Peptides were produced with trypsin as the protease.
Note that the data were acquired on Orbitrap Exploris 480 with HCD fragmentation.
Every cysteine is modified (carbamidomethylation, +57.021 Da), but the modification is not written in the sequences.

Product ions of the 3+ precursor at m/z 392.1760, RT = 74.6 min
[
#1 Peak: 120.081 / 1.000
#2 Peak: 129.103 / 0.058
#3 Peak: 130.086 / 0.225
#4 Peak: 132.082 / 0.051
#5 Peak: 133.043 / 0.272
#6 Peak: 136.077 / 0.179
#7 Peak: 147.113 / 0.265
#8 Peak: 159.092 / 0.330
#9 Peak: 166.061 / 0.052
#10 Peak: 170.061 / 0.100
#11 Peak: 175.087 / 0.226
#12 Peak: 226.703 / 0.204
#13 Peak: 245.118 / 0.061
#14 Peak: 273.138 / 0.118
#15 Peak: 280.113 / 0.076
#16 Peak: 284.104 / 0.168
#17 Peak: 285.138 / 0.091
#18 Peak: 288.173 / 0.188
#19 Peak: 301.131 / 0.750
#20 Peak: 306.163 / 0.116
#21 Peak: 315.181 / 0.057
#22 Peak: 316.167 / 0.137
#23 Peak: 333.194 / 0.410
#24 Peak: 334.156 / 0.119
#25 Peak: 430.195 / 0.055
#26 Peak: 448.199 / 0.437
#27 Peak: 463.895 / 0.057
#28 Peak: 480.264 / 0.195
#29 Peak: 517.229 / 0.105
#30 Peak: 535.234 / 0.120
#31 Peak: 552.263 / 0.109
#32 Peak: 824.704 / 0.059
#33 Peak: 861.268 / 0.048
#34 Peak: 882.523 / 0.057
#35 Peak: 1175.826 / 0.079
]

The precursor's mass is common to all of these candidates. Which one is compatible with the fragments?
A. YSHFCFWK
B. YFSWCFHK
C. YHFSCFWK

C fits best. Matched b and y ions by option: 4 for A, 1 for B and 6 for C.

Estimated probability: 99%
Assignments:
147.113 → y1
333.194 → y2
480.264 → y3
301.131 → b2
448.199 → b3
535.234 → b4
129.103 → y1-H2O
130.086 → y1-NH3
315.181 → y2-H2O
316.167 → y2-NH3
273.138 → a2
285.138 → int HF
306.163 → int FW-CO
334.156 → int FW
120.081 → Imm-F
133.043 → Imm-C(cam)
136.077 → Imm-Y
159.092 → Imm-W